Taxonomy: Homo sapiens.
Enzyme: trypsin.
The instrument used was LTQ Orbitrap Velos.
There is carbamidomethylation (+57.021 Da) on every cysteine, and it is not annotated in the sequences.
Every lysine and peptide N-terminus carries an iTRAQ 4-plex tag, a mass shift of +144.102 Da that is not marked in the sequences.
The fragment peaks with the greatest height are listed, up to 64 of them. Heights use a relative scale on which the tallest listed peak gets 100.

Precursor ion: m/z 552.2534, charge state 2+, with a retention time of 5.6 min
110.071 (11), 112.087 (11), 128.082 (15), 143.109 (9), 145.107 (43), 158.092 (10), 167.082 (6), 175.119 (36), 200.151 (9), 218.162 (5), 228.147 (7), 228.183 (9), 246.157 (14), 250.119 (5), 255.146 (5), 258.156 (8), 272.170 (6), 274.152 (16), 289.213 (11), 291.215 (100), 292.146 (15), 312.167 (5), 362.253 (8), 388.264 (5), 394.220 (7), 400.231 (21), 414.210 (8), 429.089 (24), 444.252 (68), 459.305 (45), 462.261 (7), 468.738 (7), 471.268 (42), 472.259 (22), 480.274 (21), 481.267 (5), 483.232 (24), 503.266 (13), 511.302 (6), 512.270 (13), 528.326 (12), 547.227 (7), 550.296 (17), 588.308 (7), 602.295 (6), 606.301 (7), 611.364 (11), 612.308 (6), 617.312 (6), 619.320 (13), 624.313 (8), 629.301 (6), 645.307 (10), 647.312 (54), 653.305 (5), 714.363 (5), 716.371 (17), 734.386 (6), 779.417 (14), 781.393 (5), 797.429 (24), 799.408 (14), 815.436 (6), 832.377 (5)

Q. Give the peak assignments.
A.
291.215 → y1
362.253 → y2
459.305 → y3
274.152 → b1
528.326 → y4-98
414.210 → b3-64
547.227 → b4-98
246.157 → a1
503.266 → parent-98^2

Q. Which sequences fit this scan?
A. EGM[Oxidation]S[Phospho]PAK - 98%

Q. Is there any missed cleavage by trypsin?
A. None present.

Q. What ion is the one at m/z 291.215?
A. Peak at m/z 291.215, assigned y1: the last residue (K), charge 1+.